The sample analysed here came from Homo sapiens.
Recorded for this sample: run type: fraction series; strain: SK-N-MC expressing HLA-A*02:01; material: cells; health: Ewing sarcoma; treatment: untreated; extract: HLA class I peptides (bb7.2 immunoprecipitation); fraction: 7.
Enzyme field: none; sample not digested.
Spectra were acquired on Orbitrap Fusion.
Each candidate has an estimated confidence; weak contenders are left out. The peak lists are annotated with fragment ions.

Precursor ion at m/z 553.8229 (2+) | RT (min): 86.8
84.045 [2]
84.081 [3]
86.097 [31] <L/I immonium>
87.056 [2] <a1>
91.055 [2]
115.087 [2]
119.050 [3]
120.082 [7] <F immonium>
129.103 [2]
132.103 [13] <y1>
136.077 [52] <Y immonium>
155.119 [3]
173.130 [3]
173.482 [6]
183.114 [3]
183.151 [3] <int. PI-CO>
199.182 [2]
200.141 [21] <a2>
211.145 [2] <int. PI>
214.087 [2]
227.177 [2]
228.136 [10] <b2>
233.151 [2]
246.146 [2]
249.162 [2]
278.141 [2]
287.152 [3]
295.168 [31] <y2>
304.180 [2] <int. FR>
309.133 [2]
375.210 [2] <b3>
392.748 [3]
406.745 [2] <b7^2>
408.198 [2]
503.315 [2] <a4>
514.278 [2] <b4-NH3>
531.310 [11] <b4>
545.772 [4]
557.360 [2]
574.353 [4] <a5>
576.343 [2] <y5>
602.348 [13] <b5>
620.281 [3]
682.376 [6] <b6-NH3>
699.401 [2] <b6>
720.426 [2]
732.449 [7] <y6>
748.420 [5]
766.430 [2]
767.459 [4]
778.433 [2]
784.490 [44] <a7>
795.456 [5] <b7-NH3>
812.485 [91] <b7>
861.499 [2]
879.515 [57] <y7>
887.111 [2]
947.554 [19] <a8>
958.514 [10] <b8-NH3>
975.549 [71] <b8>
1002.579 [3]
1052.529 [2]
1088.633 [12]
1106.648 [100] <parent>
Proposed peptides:
  NLFRAPIYL (confidence 0.99)
Chemical formula: C54H83N13O12; Precursor mass error: +2.6 ppm; Share of listed intensity explained: 87%; Backbone bonds with an ion: 7 of 8; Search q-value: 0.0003; Precursor neutral mass: 1105.631 Da; Order not fixed by the main ion series: N1-L2